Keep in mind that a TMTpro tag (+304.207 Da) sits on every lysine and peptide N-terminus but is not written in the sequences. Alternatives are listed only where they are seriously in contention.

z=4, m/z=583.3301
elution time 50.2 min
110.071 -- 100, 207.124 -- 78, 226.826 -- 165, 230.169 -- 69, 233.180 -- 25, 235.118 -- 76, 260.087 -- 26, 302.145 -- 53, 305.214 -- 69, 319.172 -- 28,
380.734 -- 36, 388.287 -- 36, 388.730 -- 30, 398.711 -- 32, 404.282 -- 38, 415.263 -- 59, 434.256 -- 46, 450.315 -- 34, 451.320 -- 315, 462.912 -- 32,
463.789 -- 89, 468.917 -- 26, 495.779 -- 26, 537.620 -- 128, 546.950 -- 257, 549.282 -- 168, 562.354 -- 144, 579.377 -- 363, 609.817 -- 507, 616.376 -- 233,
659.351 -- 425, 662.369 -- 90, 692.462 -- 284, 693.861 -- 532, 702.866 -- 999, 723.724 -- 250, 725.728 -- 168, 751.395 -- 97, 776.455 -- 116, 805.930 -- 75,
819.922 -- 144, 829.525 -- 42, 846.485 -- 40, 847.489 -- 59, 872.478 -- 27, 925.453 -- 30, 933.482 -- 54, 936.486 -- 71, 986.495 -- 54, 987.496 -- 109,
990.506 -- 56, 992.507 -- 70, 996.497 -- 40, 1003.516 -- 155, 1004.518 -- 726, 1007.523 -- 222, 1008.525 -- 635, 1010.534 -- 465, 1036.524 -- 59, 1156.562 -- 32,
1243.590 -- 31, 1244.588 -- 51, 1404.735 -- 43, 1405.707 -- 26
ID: VAEREEEAVSPHLQK
Match confidence: secure
Close rivals: none found
Modifications: only the fixed ones
Calculated mass: 2329.2887 Da
Cleavages seen: 9 of 14
Order not shown by the fragments: A2-R4, E5-A8
Annotated peaks: immonium H 110.071, int(PH-CO) 207.124, int(PH) 235.118, whole tag 305.214, b4++ 380.734, b1 404.282, y4++ 415.263, y1 451.320, y5++ 463.789, b12+++ 546.950, y2-NH3 562.354, y2 579.377, b8++ 609.817, b9++ 659.351, y3 692.462, b10-H2O++ 693.861, b10++ 702.866, b11++ 751.395, b12++ 819.922, y4 829.525, b5-NH3 872.478, b10 1404.735
Probably co-isolated: EDLLASGR, 2+, precursor 582.83. Ions: y3 319.172, b2 549.282, y6 616.376, b3 662.369, b5 846.485

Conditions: Protein cleavage by trypsin. The experiment used Orbitrap Fusion Lumos as its mass spectrometer.